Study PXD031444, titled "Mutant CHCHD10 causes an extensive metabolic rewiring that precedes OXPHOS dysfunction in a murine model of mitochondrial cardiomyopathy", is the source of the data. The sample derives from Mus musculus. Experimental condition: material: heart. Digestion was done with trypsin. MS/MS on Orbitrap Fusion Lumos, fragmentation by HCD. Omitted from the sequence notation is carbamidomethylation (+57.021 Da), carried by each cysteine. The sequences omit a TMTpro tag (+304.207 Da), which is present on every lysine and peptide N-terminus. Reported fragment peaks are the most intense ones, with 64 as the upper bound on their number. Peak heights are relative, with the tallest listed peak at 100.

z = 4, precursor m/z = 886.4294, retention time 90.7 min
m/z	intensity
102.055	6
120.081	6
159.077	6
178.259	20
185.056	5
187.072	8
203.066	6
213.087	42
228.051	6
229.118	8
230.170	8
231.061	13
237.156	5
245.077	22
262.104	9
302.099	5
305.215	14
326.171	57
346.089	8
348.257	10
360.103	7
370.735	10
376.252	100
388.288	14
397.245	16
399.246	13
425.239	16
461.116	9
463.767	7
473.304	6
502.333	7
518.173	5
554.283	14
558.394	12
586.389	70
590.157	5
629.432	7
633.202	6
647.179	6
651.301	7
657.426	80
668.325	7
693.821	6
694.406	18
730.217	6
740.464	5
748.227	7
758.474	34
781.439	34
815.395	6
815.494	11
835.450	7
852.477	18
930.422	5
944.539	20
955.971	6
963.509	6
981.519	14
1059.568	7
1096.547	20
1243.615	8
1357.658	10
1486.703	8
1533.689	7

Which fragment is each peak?
y2: 262.104
y3: 694.406
y4: 781.439
y5: 852.477
y6: 981.519
y7: 1096.547
y8: 1243.615
y9: 1357.658
y10: 1486.703
y14(2+): 955.971
b1: 376.252
b2: 473.304
b3: 586.389
b4: 657.426
b5: 758.474
b6: 815.494
b7: 944.539
b8: 1059.568
b12: 1533.689
y2-NH3: 245.077
y5-NH3: 835.450
y6-H2O: 963.509
b5-H2O: 740.464
a1: 348.257
a3: 558.394
a4: 629.432
internal-TG: 159.077
internal-GE: 187.072
internal-DD-CO: 203.066
internal-PD: 213.087
internal-EV: 229.118
internal-DD: 231.061
internal-GED: 302.099
internal-EVP: 326.171
internal-DDD: 346.089
internal-EDD: 360.103
internal-VPDL: 425.239
internal-DDDD: 461.116
internal-PDLVE: 554.283
internal-PDLVEN: 668.325
imm E: 102.055
imm F: 120.081
tag ion: 305.215

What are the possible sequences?
APLATGEDDDDEVPDLVENFDEASKNE (0.99)

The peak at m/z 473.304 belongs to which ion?
m/z 473.304 is labelled b2, which refers to the first 2 residues (AP), charge 1+.

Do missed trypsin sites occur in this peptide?
Yes, 1; the enzyme did not cut after K25.

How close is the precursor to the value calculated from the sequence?
We calculate m/z 886.4252, so the error is +4.7 ppm.

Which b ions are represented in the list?
b1, b2, b3, b4, b5, b6, b7, b8 and b12.